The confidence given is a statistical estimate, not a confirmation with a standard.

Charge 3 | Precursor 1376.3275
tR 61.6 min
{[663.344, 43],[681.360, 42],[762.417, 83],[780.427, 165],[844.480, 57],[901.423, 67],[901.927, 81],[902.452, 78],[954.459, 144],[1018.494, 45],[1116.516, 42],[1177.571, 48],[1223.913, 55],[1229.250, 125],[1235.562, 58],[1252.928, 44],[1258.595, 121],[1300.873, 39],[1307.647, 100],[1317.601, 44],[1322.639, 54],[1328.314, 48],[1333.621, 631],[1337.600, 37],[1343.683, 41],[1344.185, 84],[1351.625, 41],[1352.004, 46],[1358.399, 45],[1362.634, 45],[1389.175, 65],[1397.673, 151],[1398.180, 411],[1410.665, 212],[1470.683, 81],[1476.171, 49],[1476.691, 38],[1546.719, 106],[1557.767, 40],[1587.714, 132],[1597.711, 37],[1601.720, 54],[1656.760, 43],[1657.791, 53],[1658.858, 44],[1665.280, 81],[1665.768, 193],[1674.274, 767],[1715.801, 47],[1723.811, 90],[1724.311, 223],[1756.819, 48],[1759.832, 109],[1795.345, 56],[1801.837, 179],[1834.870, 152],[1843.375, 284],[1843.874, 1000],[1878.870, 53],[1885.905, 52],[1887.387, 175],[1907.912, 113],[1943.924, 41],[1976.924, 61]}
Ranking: {"SGPLSPAAVPGNQMPPRPPSGQSDSIMHPSMNQSSIAQDR": "90%"}
Modifications: none
Molecular formula: C171H276N54O59S3
Precursor mass error: +4.6 ppm
Cleavages seen: 12 of 39
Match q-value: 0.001
Neutral mass: 4125.961 Da
Residues whose order the peaks leave open: S1-G2, P3-S5, P6-A8, P10-M14, P15-R17, P18-D24, S25-I26, P29-M31, N32-D39
Fragment assignments:
{[663.344, 43] <b8-H2O>,[681.360, 42] <b8>,[762.417, 83] <b9-H2O>,[780.427, 165] <b9>,[844.480, 57] <?>,[901.423, 67] <y16²⁺>,[901.927, 81] <y16²⁺ isotope>,[902.452, 78] <?>,[954.459, 144] <?>,[1018.494, 45] <y9>,[1116.516, 42] <?>,[1177.571, 48] <?>,[1223.913, 55] <?>,[1229.250, 125] <?>,[1235.562, 58] <y23²⁺>,[1252.928, 44] <?>,[1258.595, 121] <?>,[1300.873, 39] <?>,[1307.647, 100] <b14>,[1317.601, 44] <?>,[1322.639, 54] <?>,[1328.314, 48] <y38³⁺>,[1333.621, 631] <y12>,[1337.600, 37] <?>,[1343.683, 41] <?>,[1344.185, 84] <?>,[1351.625, 41] <?>,[1352.004, 46] <?>,[1358.399, 45] <?>,[1362.634, 45] <?>,[1389.175, 65] <b28-NH3²⁺>,[1397.673, 151] <b28²⁺>,[1398.180, 411] <b28²⁺ isotope>,[1410.665, 212] <y26²⁺>,[1470.683, 81] <y13>,[1476.171, 49] <?>,[1476.691, 38] <?>,[1546.719, 106] <b31-NH3²⁺>,[1557.767, 40] <?>,[1587.714, 132] <?>,[1597.711, 37] <?>,[1601.720, 54] <y14>,[1656.760, 43] <?>,[1657.791, 53] <?>,[1658.858, 44] <?>,[1665.280, 81] <y31-H2O²⁺>,[1665.768, 193] <y31-NH3²⁺>,[1674.274, 767] <y31²⁺>,[1715.801, 47] <?>,[1723.811, 90] <y32²⁺>,[1724.311, 223] <y32²⁺ isotope>,[1756.819, 48] <?>,[1759.832, 109] <?>,[1795.345, 56] <?>,[1801.837, 179] <y16>,[1834.870, 152] <y35-NH3²⁺>,[1843.375, 284] <y35²⁺>,[1843.874, 1000] <y35²⁺ isotope>,[1878.870, 53] <?>,[1885.905, 52] <?>,[1887.387, 175] <?>,[1907.912, 113] <?>,[1943.924, 41] <?>,[1976.924, 61] <b39²⁺>}

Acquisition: Material from Mus musculus was analysed. Endogenous BAF complex was immunoprecipitated with an anti-Arid1a antibody from mouse embryonic stem cell nuclear extracts and cross-linked on beads with the MS-cleavable cross-linker DSSO to map protein interaction surfaces. Several independent cross-linking experiments were analysed, revealing cross-links among co-purifying Thrap3, Bclaf1 and Erh. Experimental condition: strain: mouse embryonic stem cells; material: nuclear extract; treatment: DSSO cross-linking; extract: anti-ARID1A immunoprecipitation, high-pH reversed-phase fractionated. Peptides were generated by digestion with trypsin. Fragmentation was carried out by CID, with Orbitrap Fusion Lumos as the instrument.